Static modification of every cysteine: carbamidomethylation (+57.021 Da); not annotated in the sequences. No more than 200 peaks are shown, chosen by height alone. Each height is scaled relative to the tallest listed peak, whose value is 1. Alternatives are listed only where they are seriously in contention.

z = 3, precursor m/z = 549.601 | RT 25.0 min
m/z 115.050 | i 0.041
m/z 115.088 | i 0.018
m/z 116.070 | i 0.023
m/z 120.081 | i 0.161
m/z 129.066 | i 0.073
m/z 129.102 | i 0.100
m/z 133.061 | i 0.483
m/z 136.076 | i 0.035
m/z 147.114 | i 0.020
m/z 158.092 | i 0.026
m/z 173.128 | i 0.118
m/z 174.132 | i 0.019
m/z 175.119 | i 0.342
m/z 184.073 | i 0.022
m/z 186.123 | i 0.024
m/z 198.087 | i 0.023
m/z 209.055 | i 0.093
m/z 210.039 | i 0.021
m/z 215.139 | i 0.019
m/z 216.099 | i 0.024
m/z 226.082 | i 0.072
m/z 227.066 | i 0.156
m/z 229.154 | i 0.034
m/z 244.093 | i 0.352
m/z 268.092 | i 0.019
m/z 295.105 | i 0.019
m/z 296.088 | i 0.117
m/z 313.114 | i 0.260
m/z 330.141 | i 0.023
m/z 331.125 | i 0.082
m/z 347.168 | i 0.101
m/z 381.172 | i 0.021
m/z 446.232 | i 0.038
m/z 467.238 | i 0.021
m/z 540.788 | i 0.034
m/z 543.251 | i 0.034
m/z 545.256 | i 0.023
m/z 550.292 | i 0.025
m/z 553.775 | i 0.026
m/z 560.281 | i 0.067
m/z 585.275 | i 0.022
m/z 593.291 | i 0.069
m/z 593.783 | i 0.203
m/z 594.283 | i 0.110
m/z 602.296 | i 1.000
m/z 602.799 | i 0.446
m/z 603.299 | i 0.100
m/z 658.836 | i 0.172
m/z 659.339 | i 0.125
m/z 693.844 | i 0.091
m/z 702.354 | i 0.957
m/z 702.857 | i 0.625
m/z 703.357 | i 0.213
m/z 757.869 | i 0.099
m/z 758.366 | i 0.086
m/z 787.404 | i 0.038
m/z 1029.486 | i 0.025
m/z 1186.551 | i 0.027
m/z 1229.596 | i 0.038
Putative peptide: DQSIPRENFNVGDR
Probability: 0.99
PTMs: none
Monoisotopic mass: 1645.7808 Da
Protein's organism: Caulobacter vibrioides
Neutral mass: 1645.781 Da
Residues whose order the peaks leave open: D1-Q2, R6-F9, G12-D13
Peaks accounted for:
120.081  F immonium
158.092  y1-NH3
175.119  y1
216.099  a2
226.082  b2-H2O
227.066  b2-NH3
244.093  b2
313.114  b3-H2O
330.141  y3-NH3
331.125  b3
347.168  y3
446.232  y4
543.251  y5-NH3
545.256  y9-NH3^2+
553.775  y9^2+
560.281  y5
593.291  y10-H2O^2+
593.783  y10-NH3^2+
594.283  y10-NH3^2+ iso1
602.296  y10^2+
602.799  y10^2+ iso1
603.299  y10^2+ iso2
658.836  y11^2+
659.339  y11^2+ iso1
693.844  y12-NH3^2+
702.354  y12^2+
702.857  y12^2+ iso1
703.357  y12^2+ iso2
757.869  y13-NH3^2+
758.366  y13-NH3^2+ iso1
1186.551  y10-NH3

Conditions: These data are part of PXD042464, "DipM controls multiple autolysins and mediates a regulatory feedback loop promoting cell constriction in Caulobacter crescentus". organism=Caulobacter vibrioides. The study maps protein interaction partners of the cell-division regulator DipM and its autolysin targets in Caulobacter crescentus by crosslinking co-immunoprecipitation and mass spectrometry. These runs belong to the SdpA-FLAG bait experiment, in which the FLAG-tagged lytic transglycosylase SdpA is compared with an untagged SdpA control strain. Experimental condition: strain: NA1000 derivative; material: cells; extract: anti-FLAG co-immunoprecipitation after formaldehyde crosslinking. Protease: trypsin. Instrument: Q Exactive Plus; fragmentation: HCD.